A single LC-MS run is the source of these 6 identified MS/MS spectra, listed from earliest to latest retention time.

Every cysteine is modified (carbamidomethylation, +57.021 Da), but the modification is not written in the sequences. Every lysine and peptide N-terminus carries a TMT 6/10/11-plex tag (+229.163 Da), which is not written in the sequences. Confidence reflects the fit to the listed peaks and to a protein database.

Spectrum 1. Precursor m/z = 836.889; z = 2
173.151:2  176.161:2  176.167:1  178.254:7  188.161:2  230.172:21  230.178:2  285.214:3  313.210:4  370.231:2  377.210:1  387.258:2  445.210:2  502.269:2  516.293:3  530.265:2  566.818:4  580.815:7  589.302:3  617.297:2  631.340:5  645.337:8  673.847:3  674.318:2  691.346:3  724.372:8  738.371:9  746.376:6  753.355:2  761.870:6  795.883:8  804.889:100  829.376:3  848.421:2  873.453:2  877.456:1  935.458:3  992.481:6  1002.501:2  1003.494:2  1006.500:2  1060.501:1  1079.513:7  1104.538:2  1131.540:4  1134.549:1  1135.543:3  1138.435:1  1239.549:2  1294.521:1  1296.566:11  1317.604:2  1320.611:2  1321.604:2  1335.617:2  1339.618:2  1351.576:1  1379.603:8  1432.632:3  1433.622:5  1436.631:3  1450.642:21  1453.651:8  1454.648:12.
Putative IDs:
* M(+15.99)GCSGKEEGED | very likely
Peak identities:
- whole tag, 230.172
- b2-CH4SO+, 370.231
- b1+, 377.210
- b3-CH4SO+, 530.265
- b4-CH4SO+, 617.297
- b5-CH4SO+, 674.318
- parent-CH4SO++, 804.889
- y6+, 935.458
- y7+, 992.481
- y8+, 1079.513
- y9+, 1239.549
- y10+, 1296.566

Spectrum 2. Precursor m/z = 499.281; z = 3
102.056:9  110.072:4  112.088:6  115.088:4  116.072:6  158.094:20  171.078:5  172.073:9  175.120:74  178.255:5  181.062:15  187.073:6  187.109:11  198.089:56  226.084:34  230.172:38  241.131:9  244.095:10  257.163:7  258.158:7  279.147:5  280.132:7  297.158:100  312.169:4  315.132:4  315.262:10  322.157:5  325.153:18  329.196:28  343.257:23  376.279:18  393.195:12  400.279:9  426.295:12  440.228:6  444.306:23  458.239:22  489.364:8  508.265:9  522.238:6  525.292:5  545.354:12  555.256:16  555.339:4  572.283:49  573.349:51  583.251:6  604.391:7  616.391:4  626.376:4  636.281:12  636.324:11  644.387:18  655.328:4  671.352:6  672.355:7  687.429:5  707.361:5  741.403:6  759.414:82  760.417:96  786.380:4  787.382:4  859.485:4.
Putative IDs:
* YDQAGQDIK | very likely
Peak identities:
- whole tag, 230.172
- y1+, 376.279
- y2+, 489.364
- b2+, 508.265
- y3+, 604.391
- b3+, 636.324
- b4+, 707.361

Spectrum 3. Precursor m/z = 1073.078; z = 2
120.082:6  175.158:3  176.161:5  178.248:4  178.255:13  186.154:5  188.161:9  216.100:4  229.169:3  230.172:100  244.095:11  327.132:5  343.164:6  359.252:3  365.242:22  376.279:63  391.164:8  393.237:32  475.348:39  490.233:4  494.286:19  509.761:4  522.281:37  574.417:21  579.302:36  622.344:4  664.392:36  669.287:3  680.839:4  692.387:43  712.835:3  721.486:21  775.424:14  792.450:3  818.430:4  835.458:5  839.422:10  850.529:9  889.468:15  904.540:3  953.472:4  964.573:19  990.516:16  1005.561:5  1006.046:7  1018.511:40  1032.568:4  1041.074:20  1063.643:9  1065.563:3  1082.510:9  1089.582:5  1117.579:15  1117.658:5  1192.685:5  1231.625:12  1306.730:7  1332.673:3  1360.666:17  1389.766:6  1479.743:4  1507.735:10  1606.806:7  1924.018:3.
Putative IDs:
* YEGLM(+15.99)NEVNEFVVK | near certain
Peak identities:
- Imm-F, 120.082
- int(NE-CO), 216.100
- whole tag, 230.172
- int(NE), 244.095
- int(NEV), 343.164
- y1-NH3+, 359.252
- a1+, 365.242
- y1+, 376.279
- int(NEF), 391.164
- b1+, 393.237
- y2+, 475.348
- int(VNEF), 490.233
- a2+, 494.286
- b2+, 522.281
- y3+, 574.417
- b3+, 579.302
- a4+, 664.392
- b4+, 692.387
- y4+, 721.486
- b5-CH4SO+, 775.424
- b5+, 839.422
- y5+, 850.529
- b6-CH4SO+, 889.468
- b6+, 953.472
- y6+, 964.573
- b7-CH4SO+, 1018.511
- parent-CH4SO++, 1041.074
- y7+, 1063.643
- b7+, 1082.510
- b8-CH4SO+, 1117.579
- y8+, 1192.685
- b9-CH4SO+, 1231.625
- y9+, 1306.730
- b10-CH4SO+, 1360.666
- y10-CH4SO+, 1389.766
- b11-CH4SO+, 1507.735
- b12-CH4SO+, 1606.806

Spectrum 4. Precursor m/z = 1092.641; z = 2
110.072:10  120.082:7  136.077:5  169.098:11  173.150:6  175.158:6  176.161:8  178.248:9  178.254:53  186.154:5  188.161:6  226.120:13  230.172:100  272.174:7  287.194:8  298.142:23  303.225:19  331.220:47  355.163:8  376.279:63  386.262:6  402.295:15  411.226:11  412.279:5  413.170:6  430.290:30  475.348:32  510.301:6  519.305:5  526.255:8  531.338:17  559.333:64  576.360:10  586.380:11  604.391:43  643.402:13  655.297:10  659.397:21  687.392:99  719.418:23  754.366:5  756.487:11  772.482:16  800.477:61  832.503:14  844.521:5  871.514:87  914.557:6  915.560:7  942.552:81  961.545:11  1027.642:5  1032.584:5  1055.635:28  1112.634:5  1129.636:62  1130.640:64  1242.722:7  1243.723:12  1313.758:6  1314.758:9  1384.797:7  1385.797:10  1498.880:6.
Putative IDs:
* TVEQLAALPAEIDEVK | near certain
Peak identities:
- int(PA), 169.098
- whole tag, 230.172
- int(PAE), 298.142
- a1+, 303.225
- b1+, 331.220
- y1+, 376.279
- a2+, 402.295
- int(LPAE), 411.226
- b2-H2O+, 412.279
- b2+, 430.290
- y2+, 475.348
- int(PAEID), 526.255
- a3+, 531.338
- b3+, 559.333
- y3-H2O+, 586.380
- y3+, 604.391
- int(PAEIDE), 655.297
- a4+, 659.397
- b4+, 687.392
- y4+, 719.418
- a5+, 772.482
- b5+, 800.477
- y5+, 832.503
- b6+, 871.514
- a7+, 914.557
- a7+ iso1, 915.560
- b7+, 942.552
- y6+, 961.545
- a8+, 1027.642
- y7+, 1032.584
- b8+, 1055.635
- y8+, 1129.636
- y8+ iso1, 1130.640
- y9+, 1242.722
- y10+, 1313.758
- y10+ iso1, 1314.758
- y11+, 1384.797
- y11+ iso1, 1385.797

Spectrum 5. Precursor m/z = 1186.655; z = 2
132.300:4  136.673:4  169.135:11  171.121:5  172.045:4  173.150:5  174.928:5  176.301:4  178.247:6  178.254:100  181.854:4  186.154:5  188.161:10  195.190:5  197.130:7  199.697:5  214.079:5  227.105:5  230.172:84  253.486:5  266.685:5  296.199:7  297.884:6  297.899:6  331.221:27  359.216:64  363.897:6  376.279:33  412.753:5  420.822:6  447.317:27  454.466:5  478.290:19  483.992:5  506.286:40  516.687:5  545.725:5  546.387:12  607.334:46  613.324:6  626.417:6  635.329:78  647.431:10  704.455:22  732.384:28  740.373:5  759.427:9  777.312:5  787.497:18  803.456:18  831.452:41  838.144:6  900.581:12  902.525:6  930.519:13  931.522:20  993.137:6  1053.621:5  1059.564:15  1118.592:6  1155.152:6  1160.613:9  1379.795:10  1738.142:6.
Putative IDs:
* EFEPVVETTFLM(+15.99)GTVAK | near certain
Peak identities:
- int(PV-CO), 169.135
- int(PV), 197.130
- int(EP), 227.105
- whole tag, 230.172
- int(PVV), 296.199
- a1+, 331.221
- b1+, 359.216
- y1+, 376.279
- y2+, 447.317
- a2+, 478.290
- b2+, 506.286
- y3+, 546.387
- a3+, 607.334
- b3+, 635.329
- y4+, 647.431
- y5+, 704.455
- b4+, 732.384
- y6-CH4SO+, 787.497
- a5+, 803.456
- b5+, 831.452
- y7-CH4SO+, 900.581
- a6+, 902.525
- b6+, 930.519
- b7+, 1059.564
- b8+, 1160.613

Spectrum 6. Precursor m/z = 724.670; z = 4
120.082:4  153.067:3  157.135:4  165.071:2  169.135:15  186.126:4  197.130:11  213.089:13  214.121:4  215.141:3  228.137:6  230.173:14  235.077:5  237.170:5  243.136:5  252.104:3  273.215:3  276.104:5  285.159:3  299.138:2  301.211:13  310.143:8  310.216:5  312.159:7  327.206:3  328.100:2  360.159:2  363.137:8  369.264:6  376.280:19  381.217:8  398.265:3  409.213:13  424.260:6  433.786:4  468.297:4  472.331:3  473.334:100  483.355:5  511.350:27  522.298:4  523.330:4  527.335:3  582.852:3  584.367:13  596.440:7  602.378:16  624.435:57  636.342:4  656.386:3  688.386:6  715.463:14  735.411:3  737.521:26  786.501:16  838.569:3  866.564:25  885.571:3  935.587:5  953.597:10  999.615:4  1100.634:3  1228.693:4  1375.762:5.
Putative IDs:
* APIILESM(+15.99)QFPDPVINVAIEPK | near certain
Peak identities:
- Imm-F, 120.082
- int(PV-CO), 169.135
- int(NV-CO), 186.126
- int(PV), 197.130
- int(PD), 213.089
- int(NV), 214.121
- int(LE-CO), 215.141
- int(IN), 228.137
- whole tag, 230.173
- int(SM(+15.99)), 235.077
- y2++, 237.170
- int(LE), 243.136
- a1+, 273.215
- int(M(+15.99)Q), 276.104
- int(NVA), 285.159
- b1+, 301.211
- int(PDP), 310.143
- int(PVI), 310.216
- int(DPV), 312.159
- int(VIN), 327.206
- int(FPD), 360.159
- int(SM(+15.99)Q), 363.137
- y1+, 376.280
- b2+, 398.265
- int(PDPV), 409.213
- int(PVIN), 424.260
- y2+, 473.334
- a3+, 483.355
- b3+, 511.350
- int(PDPVI), 522.298
- int(PVINV), 523.330
- y3-H2O+, 584.367
- a4+, 596.440
- y3+, 602.378
- b4+, 624.435
- int(PDPVIN), 636.342
- y4+, 715.463
- b5+, 737.521
- y5+, 786.501
- a6+, 838.569
- b6+, 866.564
- y6+, 885.571
- b7-H2O+, 935.587
- b7+, 953.597
- y7+, 999.615
- b8+, 1100.634
- b9+, 1228.693
- b10+, 1375.762

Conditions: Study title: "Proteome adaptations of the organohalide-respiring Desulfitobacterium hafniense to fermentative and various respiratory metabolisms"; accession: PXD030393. The sample under study is from Desulfitobacterium hafniense DCB-2. The sample: strain: DCB-2; material: cells; extract: OFF-Gel peptide fraction; fraction: 01. The proteins were cleaved with trypsin. Spectra were recorded on Orbitrap Fusion Lumos using HCD fragmentation.